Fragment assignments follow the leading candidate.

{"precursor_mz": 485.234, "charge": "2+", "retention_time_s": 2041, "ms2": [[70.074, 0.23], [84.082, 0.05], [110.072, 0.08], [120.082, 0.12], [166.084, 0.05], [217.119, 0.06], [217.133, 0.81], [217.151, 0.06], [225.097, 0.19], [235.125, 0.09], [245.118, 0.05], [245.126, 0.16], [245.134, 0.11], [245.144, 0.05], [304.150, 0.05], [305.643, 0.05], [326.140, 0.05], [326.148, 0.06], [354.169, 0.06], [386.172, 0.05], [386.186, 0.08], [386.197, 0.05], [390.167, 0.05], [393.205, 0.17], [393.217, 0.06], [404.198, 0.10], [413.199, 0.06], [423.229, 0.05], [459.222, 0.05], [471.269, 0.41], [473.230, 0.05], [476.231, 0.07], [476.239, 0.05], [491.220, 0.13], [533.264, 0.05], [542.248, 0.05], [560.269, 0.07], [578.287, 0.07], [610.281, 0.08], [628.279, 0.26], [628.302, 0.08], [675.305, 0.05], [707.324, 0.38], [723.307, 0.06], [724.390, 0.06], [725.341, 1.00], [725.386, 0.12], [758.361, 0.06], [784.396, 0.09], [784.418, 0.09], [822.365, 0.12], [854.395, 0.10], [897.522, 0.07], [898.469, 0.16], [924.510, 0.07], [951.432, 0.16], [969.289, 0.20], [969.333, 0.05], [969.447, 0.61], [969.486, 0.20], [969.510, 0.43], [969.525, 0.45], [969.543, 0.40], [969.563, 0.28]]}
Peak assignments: 110.07 = immonium H; 120.08 = immonium F; 166.08 = y1; 217.13 = a2; 245.13 = b2; 305.64 = y5-H2O++; 354.17 = y6-H2O++; 386.19 = y3-H2O; 404.20 = y3; 476.23 = precursor-H2O++; 491.22 = y4; 628.28 = y5; 707.32 = y6-H2O; 725.34 = y6; 854.40 = y7-H2O; 969.45 = precursor
Candidate peptides: {"PFPHSHTF": "confident, 98%"}
Modifications: none; Elemental formula: C47H60N12O11; Bond coverage: 5 of 7; Source protein: A-kinase anchor protein 11 (AKAP11, Q9UKA4); Species: Homo sapiens; Neutral mass: 968.453 Da

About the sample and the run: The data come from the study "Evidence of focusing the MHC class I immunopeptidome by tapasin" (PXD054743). The sample was obtained from Homo sapiens. The sample: strain: LCL 721.220; material: B-lymphoblast cell line; genotype: HLA-B*44:02 with tapasin; extract: MHC class I immunoaffinity purified peptides, acid eluted; fraction: 5. Keep in mind that nobody digested this sample with a protease before measuring it. Recorded on TripleTOF 5600.